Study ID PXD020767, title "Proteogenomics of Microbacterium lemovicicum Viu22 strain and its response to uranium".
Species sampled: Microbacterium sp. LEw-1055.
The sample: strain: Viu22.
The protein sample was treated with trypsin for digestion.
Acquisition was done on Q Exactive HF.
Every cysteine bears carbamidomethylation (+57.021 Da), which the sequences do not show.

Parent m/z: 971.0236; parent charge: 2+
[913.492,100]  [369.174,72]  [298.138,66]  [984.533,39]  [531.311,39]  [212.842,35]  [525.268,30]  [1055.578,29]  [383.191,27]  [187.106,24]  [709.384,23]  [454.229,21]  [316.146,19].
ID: DVTAICLLAAPEGVAAIEK 0.90
Order taken from the database: D1-T3, A4-L8, P11-V14, A15-K19
Identified fragments:
  531.311 y5
  913.492 y9
  984.533 y10
  1055.578 y11
  316.146 b3
  298.138 b3-H2O
  369.174 b4-H2O
  187.106 a2
  383.191 int(PEGV)
  454.229 int(PEGVA)
  525.268 int(PEGVAA)